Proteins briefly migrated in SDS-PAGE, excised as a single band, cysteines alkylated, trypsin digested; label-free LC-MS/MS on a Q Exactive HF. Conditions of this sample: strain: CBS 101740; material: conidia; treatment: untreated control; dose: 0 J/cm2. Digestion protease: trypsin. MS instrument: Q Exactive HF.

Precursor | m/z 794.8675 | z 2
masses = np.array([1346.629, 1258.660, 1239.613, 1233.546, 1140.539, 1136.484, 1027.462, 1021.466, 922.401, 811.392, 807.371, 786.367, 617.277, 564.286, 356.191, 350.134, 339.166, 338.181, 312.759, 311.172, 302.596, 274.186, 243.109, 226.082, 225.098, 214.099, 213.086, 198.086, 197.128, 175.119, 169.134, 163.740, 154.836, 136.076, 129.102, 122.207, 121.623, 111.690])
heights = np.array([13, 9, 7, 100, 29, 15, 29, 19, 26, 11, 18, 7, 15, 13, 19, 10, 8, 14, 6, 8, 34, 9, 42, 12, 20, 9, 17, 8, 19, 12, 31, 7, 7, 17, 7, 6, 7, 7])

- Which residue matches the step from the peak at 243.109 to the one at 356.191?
  Subtraction gives 113.082, which matches the residue mass of leucine or isoleucine (L/I) (113.084).

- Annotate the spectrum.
  175.119: y1
564.286: y4
807.371: y6
922.401: y7
1021.466: y8
1136.484: y9
1233.546: y10
617.277: y10++
1346.629: y11
243.109: b2
356.191: b3
225.098: b2-H2O
226.082: b2-NH3
338.181: b3-H2O
339.166: b3-NH3
213.086: int PD

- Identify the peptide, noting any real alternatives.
  QNLPDVDNEFNQR [near certain, 99%]

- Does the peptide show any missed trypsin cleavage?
  No, none.